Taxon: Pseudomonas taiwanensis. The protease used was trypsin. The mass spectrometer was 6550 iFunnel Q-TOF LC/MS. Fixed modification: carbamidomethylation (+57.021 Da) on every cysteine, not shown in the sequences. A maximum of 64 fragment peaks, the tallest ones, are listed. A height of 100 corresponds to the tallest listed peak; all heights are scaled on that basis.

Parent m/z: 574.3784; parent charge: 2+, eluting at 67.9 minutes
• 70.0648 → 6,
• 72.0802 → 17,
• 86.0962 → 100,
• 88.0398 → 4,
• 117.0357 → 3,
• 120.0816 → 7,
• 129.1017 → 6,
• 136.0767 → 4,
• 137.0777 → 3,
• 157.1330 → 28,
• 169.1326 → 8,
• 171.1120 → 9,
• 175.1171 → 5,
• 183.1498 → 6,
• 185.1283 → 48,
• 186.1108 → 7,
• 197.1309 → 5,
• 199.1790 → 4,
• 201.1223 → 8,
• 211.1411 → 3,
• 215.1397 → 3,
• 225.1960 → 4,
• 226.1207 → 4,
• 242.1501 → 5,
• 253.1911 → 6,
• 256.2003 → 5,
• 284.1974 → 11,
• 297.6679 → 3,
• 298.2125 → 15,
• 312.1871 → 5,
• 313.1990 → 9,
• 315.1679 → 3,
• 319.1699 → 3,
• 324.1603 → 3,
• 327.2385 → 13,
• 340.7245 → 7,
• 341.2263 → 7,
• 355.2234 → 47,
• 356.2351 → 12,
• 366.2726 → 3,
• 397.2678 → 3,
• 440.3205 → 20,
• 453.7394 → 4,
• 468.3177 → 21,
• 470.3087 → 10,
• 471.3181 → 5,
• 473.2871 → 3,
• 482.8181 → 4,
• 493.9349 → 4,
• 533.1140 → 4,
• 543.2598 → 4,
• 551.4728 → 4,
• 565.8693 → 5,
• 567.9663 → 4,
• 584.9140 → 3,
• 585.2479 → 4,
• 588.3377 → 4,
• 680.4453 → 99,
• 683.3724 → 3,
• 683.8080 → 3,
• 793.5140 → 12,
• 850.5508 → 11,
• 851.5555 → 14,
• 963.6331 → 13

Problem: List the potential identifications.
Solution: AILGLPIPVVR
Confidence in the match: 99%

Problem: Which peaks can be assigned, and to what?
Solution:
m/z 70.0648: imm(P)
m/z 72.0802: imm(V)
m/z 86.0962: imm(L/I)
m/z 157.1330: a2
m/z 171.1120: int LG
m/z 175.1171: y1
m/z 185.1283: b2
m/z 284.1974: int ILG
m/z 298.2125: b3
m/z 340.7245: y6^2
m/z 397.2678: y7^2
m/z 440.3205: a5
m/z 468.3177: b5
m/z 470.3087: y4
m/z 565.8693: parent-NH3^2
m/z 680.4453: y6
m/z 850.5508: y8
m/z 963.6331: y9